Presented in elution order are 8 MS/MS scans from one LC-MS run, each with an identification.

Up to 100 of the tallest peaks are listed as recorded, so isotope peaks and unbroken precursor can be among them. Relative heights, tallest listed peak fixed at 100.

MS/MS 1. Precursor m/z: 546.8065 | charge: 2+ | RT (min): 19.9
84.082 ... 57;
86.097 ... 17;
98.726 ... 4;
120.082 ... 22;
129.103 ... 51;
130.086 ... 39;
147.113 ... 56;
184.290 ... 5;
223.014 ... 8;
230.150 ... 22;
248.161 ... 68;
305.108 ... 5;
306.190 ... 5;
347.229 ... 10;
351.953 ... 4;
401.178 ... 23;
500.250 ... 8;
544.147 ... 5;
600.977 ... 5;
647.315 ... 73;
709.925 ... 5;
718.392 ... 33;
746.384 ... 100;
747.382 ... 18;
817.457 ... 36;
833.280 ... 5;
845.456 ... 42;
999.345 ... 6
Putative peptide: REDVFVVTK
Estimated confidence: 99%
Mods: none
Explained intensity: 90%
Protein: NADP-dependent oxidoreductase domain-containing protein (SMACR_06811, A0A8S8ZJY3)
Measured neutral mass: 1091.598 Da
Stretches of unproven order: R1-D3
What each peak is:
b6: 746.38
b5: 647.32
y2: 248.16
Imm-K-NH3: 84.08
y1: 147.11
y1-H2O: 129.10
b7: 845.46
y1-NH3: 130.09
a7: 817.46
a6: 718.39
b3: 401.18
Imm-F: 120.08
y2-H2O: 230.15
b6 13C: 747.38
y3: 347.23
b4: 500.25

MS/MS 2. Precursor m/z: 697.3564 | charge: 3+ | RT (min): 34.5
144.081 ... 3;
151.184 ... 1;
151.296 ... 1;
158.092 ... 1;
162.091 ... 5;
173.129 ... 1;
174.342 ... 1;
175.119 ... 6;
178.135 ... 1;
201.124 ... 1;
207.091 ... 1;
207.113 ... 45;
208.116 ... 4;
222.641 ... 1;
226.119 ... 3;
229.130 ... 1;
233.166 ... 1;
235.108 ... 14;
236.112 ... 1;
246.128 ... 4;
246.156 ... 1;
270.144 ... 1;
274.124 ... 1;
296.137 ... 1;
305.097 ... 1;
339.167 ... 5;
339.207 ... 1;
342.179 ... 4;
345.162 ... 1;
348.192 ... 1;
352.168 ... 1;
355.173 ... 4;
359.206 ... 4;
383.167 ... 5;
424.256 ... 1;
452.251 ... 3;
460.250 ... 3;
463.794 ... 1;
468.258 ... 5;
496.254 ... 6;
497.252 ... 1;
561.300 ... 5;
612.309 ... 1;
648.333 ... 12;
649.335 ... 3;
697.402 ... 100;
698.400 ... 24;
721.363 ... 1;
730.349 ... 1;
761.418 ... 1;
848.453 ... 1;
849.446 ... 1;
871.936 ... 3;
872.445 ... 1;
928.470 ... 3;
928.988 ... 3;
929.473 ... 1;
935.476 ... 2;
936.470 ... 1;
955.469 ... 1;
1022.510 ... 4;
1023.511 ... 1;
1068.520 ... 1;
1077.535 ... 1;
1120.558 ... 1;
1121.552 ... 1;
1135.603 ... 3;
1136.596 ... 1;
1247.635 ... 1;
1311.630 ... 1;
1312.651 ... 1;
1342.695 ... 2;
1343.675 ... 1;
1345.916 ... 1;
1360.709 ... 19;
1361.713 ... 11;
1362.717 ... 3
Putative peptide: SFLSSAHPQLSSSLSTTPSR
Estimated confidence: 99%
Mods: none
Explained intensity: 48%
Protein: Dol-P-Man:Man(5)GlcNAc(2)-PP-Dol alpha-1,3-mannosyltransferase (SMACR_03603, A0A8S9A2E4)
Measured neutral mass: 2089.047 Da
Stretches of unproven order: S1-F2, S4-H7, P8-Q9, P18-S19
What each peak is:
a2: 207.11
y13: 1360.71
b2: 235.11
y6: 648.33
y13 13C: 1361.71
y1: 175.12
y5: 561.30
SSAH internal: 383.17
y3: 359.21
y3-NH3: 342.18
a2 13C: 208.12
y10: 1022.51
y11: 1135.60
PQ internal: 226.12
y17²⁺: 871.94
y6 13C: 649.34
y18²⁺: 928.47
y4: 460.25
y13 13C2: 1362.72
y13-H2O: 1342.70
y9: 935.48
y7: 761.42
b13-H2O: 1311.63
y8: 848.45
b3: 348.19
b7: 730.35
y1-NH3: 158.09
b2 13C: 236.11
y17²⁺ 13C: 872.45
LS-CO internal: 173.13
y10 13C: 1023.51
SAH internal: 296.14
b9: 955.47
y13-NH3: 1343.68
LS internal: 201.12
y11 13C: 1136.60

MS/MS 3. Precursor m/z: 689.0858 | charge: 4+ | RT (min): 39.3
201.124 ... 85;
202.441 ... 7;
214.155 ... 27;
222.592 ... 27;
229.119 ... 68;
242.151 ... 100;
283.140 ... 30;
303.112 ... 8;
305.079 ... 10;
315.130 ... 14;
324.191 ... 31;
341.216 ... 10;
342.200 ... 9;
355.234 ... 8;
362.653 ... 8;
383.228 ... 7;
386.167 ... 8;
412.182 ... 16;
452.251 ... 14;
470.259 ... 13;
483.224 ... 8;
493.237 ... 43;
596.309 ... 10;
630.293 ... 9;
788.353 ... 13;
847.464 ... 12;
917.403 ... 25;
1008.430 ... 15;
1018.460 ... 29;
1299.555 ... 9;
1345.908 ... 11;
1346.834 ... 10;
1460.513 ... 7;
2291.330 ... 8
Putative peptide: EVLQLPANEALEFSGHTESAHSGSSR
Estimated confidence: 90%
Mods: none
Explained intensity: 81%
Protein: Uncharacterized protein (SMACR_04973, A0A8S8ZAG3)
Measured neutral mass: 2752.314 Da
Stretches of unproven order: E1-V2, L5-F13, S14-H16, S19-A20, S22-R26
What each peak is:
LQ internal: 242.15
a2: 201.12
b2: 229.12
y5: 493.24
b3-H2O: 324.19
PAN internal: 283.14
y10: 1018.46
LQ-CO internal: 214.16
y9: 917.40
PANE internal: 412.18
b4-H2O: 452.25
ANE internal: 315.13
y8: 788.35
b4: 470.26
b8-H2O: 847.46
VLQ internal: 341.22
y6: 630.29
b3: 342.20
y13: 1299.56
y8-NH3²⁺: 386.17
LQL internal: 355.23

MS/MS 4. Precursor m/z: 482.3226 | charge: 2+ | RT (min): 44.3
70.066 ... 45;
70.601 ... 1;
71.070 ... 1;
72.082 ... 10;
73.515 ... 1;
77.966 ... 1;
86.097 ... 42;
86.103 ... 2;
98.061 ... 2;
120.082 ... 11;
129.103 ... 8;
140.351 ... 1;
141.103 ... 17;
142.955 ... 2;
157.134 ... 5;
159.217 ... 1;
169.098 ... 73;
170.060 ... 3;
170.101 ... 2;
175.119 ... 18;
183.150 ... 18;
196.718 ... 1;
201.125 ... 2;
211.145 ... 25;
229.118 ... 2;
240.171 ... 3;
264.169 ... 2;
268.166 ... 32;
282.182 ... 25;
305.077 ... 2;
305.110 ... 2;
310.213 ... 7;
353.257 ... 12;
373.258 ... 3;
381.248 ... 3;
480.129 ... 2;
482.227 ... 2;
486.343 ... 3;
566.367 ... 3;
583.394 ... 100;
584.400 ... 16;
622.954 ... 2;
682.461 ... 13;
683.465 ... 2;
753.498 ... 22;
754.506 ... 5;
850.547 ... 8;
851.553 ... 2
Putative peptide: LPAVPIVVR
Estimated confidence: 99%
Mods: none
Explained intensity: 90%
Protein: Large ribosomal subunit protein uL15 (SMACR_02651, A0A8S9A377)
Measured neutral mass: 962.631 Da
Stretches of unproven order: none
What each peak is:
y5: 583.39
PA internal: 169.10
Imm-P: 70.07
Imm-L/I: 86.10
PAV internal: 268.17
b3: 282.18
b2: 211.15
y7: 753.50
a2: 183.15
y1: 175.12
PA-CO internal: 141.10
y5 13C: 584.40
y6: 682.46
a4: 353.26
Imm-V: 72.08
y8: 850.55
VPI internal: 310.21
y7 13C: 754.51
y5-NH3: 566.37
y4: 486.34
y3: 373.26
b4: 381.25
y6 13C: 683.47
y8 13C: 851.55
b3-H2O: 264.17
PA internal 13C: 170.10
Imm-P 13C: 71.07

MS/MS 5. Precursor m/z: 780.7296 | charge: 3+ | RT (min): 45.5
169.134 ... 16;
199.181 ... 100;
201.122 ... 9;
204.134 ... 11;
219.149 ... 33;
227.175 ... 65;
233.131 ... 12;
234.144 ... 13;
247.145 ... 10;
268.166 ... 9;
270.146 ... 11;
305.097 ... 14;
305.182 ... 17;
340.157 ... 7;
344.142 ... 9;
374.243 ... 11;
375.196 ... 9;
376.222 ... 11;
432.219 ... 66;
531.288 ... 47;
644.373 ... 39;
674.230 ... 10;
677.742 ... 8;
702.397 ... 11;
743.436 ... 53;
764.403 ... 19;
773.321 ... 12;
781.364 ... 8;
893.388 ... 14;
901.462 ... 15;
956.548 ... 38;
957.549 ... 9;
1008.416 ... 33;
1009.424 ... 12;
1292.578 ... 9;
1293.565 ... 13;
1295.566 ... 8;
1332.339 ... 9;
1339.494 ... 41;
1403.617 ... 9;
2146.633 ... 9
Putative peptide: ATIDEENPVAEGSAGGVVIVGGNGK
Estimated confidence: 90%
Mods: none
Explained intensity: 35%
Protein: Vacuolar ATP synthase subunit E (SMACR_05215, A0A8S8ZQT9)
Measured neutral mass: 2339.167 Da
Stretches of unproven order: A1-N7, P8-A14, G15-V17, G22-N23, G24-K25
What each peak is:
y5: 432.22
y8: 743.44
y6: 531.29
y7: 644.37
y11: 956.55
b7: 773.32
y2: 204.13
y11 13C: 957.55
b3-H2O: 268.17
y4: 375.20
b13-H2O: 1295.57

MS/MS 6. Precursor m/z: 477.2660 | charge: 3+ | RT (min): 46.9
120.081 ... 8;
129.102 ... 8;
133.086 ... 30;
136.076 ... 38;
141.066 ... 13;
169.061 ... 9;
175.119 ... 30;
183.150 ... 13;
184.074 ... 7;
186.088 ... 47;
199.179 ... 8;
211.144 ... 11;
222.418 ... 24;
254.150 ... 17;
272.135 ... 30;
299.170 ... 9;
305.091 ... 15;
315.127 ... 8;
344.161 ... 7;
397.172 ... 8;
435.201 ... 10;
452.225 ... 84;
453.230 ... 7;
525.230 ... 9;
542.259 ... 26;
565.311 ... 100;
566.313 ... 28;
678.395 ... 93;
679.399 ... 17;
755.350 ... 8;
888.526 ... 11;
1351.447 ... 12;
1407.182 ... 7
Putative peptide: ANLDQPLLIYNR
Estimated confidence: 99%
Mods: none
Explained intensity: 77%
Protein: Uncharacterized protein (SMACR_00871, A0A8S9A7H8)
Measured neutral mass: 1428.776 Da
Stretches of unproven order: A1-N2, D4-Q5, P6-L7, Y10-N11
What each peak is:
y4: 565.31
y5: 678.40
y3: 452.23
b2: 186.09
Imm-Y: 136.08
y2-NH3: 272.14
y1: 175.12
y4 13C: 566.31
b5: 542.26
y5 13C: 679.40
PL-CO internal: 183.15
PL internal: 211.14
y7: 888.53
y3-NH3: 435.20
b5-NH3: 525.23
b2-NH3: 169.06
b3: 299.17
b4-NH3: 397.17
y3 13C: 453.23

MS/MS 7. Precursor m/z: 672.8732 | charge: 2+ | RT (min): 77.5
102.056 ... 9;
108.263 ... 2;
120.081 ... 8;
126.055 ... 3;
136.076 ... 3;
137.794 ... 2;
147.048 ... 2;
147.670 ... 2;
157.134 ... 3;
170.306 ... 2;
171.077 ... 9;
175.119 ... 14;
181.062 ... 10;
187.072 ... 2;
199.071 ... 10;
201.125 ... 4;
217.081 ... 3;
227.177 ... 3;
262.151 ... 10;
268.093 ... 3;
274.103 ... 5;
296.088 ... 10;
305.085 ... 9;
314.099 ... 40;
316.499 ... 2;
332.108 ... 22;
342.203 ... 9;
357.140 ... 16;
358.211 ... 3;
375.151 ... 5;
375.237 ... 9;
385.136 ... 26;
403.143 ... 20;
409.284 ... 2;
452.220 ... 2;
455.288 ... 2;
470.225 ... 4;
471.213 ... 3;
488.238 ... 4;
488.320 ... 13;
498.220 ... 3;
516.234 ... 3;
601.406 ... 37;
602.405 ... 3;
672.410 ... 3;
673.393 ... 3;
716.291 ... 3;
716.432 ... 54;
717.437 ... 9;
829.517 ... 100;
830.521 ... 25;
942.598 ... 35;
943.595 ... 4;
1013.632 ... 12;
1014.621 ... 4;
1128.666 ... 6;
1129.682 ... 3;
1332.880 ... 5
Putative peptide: ESDAIIDLLLSR
Estimated confidence: 99%
Mods: none
Explained intensity: 81%
Protein: Uncharacterized protein (SMACR_00483, A0A8S8ZWY2)
Measured neutral mass: 1343.732 Da
Stretches of unproven order: E1-S2
What each peak is:
y7: 829.52
y6: 716.43
b3-H2O: 314.10
y5: 601.41
y8: 942.60
b4-H2O: 385.14
y7 13C: 830.52
b3: 332.11
b4: 403.14
y1: 175.12
y4: 488.32
y9: 1013.63
y2: 262.15
b2-H2O: 199.07
y3: 375.24
a1: 102.06
y6 13C: 717.44
IID internal: 342.20
y10: 1128.67
a4: 375.15
SDA internal: 274.10
LS internal: 201.13
y8 13C: 943.60
a5: 488.24
b5: 516.23
b2: 217.08
II internal: 227.18
y5 13C: 602.41
y3-NH3: 358.21
b5-H2O: 498.22
DA internal: 187.07
IIDL internal: 455.29

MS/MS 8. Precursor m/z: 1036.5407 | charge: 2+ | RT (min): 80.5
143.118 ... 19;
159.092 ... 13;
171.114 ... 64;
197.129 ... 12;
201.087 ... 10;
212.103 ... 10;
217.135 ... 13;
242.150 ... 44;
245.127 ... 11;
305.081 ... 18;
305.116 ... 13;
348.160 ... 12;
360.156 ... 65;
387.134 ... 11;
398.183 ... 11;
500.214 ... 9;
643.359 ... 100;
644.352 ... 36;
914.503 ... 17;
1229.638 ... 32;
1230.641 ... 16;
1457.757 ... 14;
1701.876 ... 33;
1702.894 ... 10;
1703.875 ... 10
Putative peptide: VAAEPFDISDLSALPNWVK
Estimated confidence: 90%
Mods: none
Explained intensity: 78%
Protein: NAD(P)-binding protein (SMACR_09253, A0A8S8ZNH6)
Measured neutral mass: 2071.067 Da
Stretches of unproven order: V1-A2, P5-F6, D7-I8, S9-L11, S12-L14, P15-K19
What each peak is:
y5: 643.36
PFD internal: 360.16
b2: 171.11
b3: 242.15
y15: 1701.88
y11: 1229.64
a2: 143.12
y8: 914.50
y11 13C: 1230.64
y13: 1457.76
Imm-W: 159.09
PF-CO internal: 217.14
PF internal: 245.13
PNW internal: 398.18
AE internal: 201.09
PN internal: 212.10

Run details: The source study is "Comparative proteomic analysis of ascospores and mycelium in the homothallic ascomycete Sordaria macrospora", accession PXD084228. This sample is of Sordaria macrospora origin. The study compares the proteomes of wild-type Sordaria macrospora sexual spores (ascospores) and vegetative mycelium to understand spore stress resistance. Three biological replicates per stage were analysed by label-free quantitative LC-MS after gel fractionation of each sample. Protein digestion was performed with trypsin. MS/MS on Q Exactive HF, fragmentation by HCD.